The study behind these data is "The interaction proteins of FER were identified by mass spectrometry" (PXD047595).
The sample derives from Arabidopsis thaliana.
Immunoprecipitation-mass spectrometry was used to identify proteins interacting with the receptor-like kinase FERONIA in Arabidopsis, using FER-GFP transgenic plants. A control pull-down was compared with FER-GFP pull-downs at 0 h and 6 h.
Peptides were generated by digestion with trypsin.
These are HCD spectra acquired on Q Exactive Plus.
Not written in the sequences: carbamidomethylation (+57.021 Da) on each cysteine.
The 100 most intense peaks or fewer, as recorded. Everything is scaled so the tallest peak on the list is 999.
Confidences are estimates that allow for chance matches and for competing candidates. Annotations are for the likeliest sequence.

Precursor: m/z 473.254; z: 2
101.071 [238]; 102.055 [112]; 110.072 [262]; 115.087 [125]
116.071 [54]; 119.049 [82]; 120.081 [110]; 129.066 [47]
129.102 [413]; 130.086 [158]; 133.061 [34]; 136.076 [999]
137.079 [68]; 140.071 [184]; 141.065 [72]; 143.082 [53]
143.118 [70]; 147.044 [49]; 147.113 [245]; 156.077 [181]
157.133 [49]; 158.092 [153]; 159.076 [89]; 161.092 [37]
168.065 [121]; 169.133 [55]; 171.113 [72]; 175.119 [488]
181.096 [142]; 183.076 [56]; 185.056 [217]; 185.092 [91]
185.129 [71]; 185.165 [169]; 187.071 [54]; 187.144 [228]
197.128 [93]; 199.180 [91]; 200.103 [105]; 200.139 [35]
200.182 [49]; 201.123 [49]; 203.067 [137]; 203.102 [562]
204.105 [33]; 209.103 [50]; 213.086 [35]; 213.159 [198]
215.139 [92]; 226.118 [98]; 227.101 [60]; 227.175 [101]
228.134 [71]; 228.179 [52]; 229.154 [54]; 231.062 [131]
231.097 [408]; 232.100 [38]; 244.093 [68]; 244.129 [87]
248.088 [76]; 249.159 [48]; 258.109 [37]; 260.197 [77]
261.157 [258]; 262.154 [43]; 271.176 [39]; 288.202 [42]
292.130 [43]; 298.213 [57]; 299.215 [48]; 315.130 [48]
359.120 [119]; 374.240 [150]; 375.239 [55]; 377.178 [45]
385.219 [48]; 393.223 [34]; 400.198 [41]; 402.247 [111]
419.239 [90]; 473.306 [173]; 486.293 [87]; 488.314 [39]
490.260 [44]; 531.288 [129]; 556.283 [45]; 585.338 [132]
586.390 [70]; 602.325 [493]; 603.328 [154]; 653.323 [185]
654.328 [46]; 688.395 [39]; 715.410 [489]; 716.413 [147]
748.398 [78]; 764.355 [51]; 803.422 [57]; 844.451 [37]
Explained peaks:
y_1 +R	175.12
y_2 +L	288.20
y_3 +N	402.25
y_4 +E	531.29
y_5 +A	602.33
y_6 +I	715.41
y_7 +E	844.45
b_2 +TE	231.10
y_1-NH3	158.09
y_2-NH3	271.18
y_3-NH3	385.22
b_2-H2O	213.09
a_2	203.10
internal-AEN	315.13
immonium E	102.06
a_2 isotope	204.11
b_2 isotope	232.10
y_5 isotope	603.33
y_6 isotope	716.41
Top candidate: TEIAENLR
P(correct): 99%
Competing matches: none found
Elemental formula: C39H68N12O15; Matched intensity: 29%; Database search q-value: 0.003; Stretches of unproven order: none